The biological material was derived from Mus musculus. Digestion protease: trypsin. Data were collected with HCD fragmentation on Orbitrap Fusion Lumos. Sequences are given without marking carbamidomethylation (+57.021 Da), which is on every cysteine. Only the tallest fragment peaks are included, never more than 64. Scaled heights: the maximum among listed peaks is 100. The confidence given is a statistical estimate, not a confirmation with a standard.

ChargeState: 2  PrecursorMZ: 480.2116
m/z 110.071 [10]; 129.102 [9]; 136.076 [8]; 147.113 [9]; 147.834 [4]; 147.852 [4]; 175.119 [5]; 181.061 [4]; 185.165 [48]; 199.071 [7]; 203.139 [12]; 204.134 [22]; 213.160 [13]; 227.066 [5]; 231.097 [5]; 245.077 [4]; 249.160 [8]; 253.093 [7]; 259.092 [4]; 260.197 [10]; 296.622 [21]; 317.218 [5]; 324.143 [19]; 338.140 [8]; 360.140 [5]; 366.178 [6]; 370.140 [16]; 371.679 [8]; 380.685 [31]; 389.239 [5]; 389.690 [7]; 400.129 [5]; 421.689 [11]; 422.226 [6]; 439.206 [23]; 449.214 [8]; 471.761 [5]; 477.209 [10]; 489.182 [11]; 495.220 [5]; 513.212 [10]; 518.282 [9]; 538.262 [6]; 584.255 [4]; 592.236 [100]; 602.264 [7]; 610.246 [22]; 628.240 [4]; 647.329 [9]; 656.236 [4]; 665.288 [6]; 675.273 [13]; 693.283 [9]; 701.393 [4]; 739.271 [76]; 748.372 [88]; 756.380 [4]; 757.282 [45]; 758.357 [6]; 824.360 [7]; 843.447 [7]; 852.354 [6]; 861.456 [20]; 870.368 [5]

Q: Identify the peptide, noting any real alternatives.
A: EDLHDM[Oxidation]LA
P(correct): 99%

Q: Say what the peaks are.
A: {"592.24": "b5-H2O", "739.27": "b6-H2O", "757.28": "b6", "610.25": "b5", "296.62": "b5-H2O²⁺", "370.14": "b6-H2O²⁺", "203.14": "y2", "110.07": "imm H", "477.21": "b4-H2O", "513.21": "internal LHDM[Oxidation]", "693.28": "b6-CH4SO", "602.26": "y5", "852.35": "b7-H2O", "366.18": "internal DLH", "538.26": "y5-CH4SO", "495.22": "b4", "400.13": "internal HDM[Oxidation]", "227.07": "b2-H2O", "870.37": "b7", "245.08": "b2", "584.26": "y5-H2O"}

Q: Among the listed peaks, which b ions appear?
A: b2, b4, b5, b6 and b7.

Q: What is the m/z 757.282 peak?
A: m/z 757.282 is due to b6, that is, the first 6 residues (EDLHDM), charge 1+.

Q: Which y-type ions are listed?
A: y2 and y5.

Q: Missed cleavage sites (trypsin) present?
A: Zero missed sites.